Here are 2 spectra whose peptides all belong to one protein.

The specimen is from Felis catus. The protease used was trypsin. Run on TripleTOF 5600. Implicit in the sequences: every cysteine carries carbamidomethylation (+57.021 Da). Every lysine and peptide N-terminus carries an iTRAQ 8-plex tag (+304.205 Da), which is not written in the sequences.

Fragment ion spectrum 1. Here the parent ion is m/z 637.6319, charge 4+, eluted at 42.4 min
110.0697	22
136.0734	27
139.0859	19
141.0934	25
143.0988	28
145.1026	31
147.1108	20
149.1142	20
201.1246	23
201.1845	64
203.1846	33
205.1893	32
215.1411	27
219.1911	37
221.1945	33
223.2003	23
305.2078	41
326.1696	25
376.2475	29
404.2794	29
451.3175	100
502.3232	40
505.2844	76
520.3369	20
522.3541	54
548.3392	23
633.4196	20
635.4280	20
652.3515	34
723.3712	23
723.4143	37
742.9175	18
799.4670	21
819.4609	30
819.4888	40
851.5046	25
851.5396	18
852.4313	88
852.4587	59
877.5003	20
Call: AEFAEISKLVTDLAK 99%
Labelled peaks:
- tag ion, 305.2078
- b1, 376.2475
- y1, 451.3175
- b2, 505.2844
- y2, 522.3541
- int ISK, 633.4196
- y3, 635.4280
- b3, 652.3515
- b8^2, 742.9175
- b9^2, 799.4670
- y5, 851.5046
- b5, 852.4313

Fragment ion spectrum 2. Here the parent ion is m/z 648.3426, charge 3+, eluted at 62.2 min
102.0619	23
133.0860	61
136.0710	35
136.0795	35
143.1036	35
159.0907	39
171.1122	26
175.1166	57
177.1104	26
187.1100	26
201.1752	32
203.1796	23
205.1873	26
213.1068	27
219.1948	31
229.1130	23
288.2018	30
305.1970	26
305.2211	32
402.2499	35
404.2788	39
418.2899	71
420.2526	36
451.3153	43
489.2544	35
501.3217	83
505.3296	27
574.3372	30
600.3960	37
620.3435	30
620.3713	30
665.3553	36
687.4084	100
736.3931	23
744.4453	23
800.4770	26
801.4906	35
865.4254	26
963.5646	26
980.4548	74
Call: LSCAEDYLSVVLNR 99%
Labelled peaks:
- y1, 175.1166
- y3, 402.2499
- b1, 418.2899
- y4, 501.3217
- b2, 505.3296
- b3, 665.3553
- y6, 687.4084
- b4, 736.3931
- b5, 865.4254
- y8, 963.5646
- b6, 980.4548

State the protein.
Albumin (ALB, P49064).

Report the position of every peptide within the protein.
AEFAEISKLVTDLAK (250-264), LSCAEDYLSVVLNR (470-483).

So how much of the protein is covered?
5% (29 of 608 residues).